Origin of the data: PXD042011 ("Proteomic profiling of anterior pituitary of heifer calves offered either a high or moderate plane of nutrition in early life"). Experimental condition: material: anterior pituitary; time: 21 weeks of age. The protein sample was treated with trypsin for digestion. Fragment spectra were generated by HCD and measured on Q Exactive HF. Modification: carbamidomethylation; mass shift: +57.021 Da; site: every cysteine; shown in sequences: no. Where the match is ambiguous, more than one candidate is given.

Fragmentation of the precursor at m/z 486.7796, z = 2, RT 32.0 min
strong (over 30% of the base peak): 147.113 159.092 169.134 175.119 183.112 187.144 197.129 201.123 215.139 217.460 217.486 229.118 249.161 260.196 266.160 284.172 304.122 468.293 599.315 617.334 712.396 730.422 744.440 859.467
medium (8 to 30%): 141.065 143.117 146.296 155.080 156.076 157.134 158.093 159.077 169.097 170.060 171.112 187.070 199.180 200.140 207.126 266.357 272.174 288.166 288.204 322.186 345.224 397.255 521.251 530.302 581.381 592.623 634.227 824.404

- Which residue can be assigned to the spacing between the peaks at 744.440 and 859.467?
  For a gap of 115.027, the match is aspartate (D), with residue mass 115.027.

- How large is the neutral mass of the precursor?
  971.545 Da; that is (m/z − 1.00728) times 2.

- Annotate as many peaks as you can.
  y(1) at 147.113, a(2) at 201.123, b(2) at 229.118, y(2)-H2O at 266.160, y(2) at 284.172, internal ALH at 322.186, y(3) at 397.255, y(4) at 468.293, y(5) at 581.381, y(6) at 744.440, y(7) at 859.467

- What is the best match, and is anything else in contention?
  LDYIALHK (near certain)

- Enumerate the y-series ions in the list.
  y1, y2, y3, y4, y5, y6 and y7.

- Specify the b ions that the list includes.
  b2.